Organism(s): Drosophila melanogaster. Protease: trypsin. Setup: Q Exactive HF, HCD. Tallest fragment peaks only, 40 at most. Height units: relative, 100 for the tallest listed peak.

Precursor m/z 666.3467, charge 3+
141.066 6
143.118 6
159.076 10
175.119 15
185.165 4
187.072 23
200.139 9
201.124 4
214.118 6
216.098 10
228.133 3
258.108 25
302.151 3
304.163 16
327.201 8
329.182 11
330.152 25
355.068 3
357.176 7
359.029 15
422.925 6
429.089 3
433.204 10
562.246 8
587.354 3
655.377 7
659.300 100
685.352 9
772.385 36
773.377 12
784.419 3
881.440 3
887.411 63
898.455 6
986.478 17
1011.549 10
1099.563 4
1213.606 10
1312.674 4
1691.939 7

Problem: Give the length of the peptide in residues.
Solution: 18 residues.

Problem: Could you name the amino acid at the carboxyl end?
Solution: R = arginine.

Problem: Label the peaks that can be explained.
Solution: 175.12 = y1; 304.16 = y2; 433.20 = y3; 562.25 = y4; 659.30 = y5; 330.15 = y5^2+; 772.39 = y6; 887.41 = y7; 986.48 = y8; 1099.56 = y9; 1213.61 = y10; 1312.67 = y11; 187.07 = b2; 258.11 = b3; 357.18 = b4; 685.35 = b7; 784.42 = b8; 898.46 = b9; 1011.55 = b10; 881.44 = b9-17; 159.08 = a2; 329.18 = a4; 200.14 = int. NL-28; 214.12 = int. VN; 216.10 = int. SQ; 228.13 = int. NL; 327.20 = int. IVN

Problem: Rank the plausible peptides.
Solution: GEAVSQIVNLVDIPEEER (99%)